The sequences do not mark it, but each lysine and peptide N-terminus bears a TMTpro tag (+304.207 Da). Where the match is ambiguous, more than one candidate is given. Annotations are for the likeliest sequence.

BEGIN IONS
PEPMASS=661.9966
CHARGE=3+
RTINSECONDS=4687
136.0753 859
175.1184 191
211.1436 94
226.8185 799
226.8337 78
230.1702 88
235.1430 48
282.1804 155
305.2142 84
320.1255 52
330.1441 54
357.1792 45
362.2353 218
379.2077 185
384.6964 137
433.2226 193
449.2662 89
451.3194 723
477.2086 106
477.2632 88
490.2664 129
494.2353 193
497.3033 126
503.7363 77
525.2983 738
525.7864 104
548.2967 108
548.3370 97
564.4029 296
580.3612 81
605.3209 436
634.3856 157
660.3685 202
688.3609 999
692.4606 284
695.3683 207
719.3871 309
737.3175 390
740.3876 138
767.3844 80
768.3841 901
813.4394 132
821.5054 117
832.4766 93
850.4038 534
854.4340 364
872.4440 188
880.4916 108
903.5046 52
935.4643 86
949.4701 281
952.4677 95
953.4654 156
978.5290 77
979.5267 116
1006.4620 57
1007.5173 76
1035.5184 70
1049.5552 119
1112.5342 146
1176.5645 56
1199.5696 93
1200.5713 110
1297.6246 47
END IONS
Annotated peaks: y1 at 175.1184, y3 at 494.2353, y5 at 737.3175, y6 at 850.4038, y7 at 949.4701, y8 at 1112.5342, y9 at 1199.5696, b1 at 362.2353, b2 at 525.2983, b3 at 688.3609, b5 at 872.4440, y3-NH3 at 477.2086, b5-H2O at 854.4340, a2 at 497.3033, a3 at 660.3685, EW(kyn) internal at 320.1255, LNE internal at 357.1792, YVLN internal at 490.2664, immonium Y at 136.0753, whole tag at 305.2142, y9 13C at 1200.5713
Sequences that fit:
1. GYYPSYVLNEW(kyn)ER [90%]
Precursor mass error: -1.0 ppm
Matched intensity: 45%
Backbone bonds with an ion: 10 of 12
Observed mass: 1982.968 Da
Order not shown by the fragments: N9-E10, W11-E12

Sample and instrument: Enzyme: trypsin. The instrument was Orbitrap Fusion Lumos.